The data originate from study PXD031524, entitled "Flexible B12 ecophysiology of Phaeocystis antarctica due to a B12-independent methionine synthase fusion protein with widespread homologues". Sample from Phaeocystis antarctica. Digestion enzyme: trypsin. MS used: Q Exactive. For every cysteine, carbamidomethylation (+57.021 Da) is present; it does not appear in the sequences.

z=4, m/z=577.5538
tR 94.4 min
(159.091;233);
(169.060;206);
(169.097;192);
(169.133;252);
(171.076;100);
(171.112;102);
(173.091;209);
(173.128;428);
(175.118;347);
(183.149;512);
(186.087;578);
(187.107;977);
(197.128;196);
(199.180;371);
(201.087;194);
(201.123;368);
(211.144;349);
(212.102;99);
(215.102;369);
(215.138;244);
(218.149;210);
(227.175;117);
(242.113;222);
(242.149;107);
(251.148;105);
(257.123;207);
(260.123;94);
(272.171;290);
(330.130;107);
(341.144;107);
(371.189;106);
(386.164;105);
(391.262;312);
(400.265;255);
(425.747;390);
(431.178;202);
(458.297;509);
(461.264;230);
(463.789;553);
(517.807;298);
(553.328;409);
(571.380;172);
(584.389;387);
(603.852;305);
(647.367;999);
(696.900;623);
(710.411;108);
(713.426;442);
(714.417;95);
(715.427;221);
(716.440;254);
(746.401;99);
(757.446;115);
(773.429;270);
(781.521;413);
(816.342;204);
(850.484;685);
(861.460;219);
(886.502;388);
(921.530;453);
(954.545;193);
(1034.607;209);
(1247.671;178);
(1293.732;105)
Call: ANAESLDDVVSTALAHEALKPR
How sure: 0.99
Modified residues: none | Chemical formula: C98H163N29O35 | Explained intensity: 61% | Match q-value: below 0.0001 | Neutral mass: 2306.186 Da | Residues the ladder does not order: A1-N2, S5-L6, A18-L19
Fragment ions: 169.06: b2-NH3 | 169.10: int. VS-H2O | 173.09: int. TA | 173.13: int. SL-CO | 175.12: y1 | 186.09: b2 | 187.11: int. VS | 201.09: int. AE | 201.12: int. SL | 215.10: int. DV | 242.11: int. STA-H2O | 257.12: b3 | 260.12: int. STA | 272.17: y2 | 330.13: int. DDV | 386.16: b4 | 400.27: y3 | 425.75: y7²⁺ | 431.18: int. SLDD | 461.26: y8²⁺ | 517.81: y9²⁺ | 553.33: y10²⁺ | 584.39: y5 | 603.85: y11²⁺ | 647.37: y12²⁺ | 696.90: y13²⁺ | 713.43: y6 | 816.34: b8 | 850.48: y7 | 861.46: y16²⁺ | 921.53: y8 | 1034.61: y9 | 1293.73: y12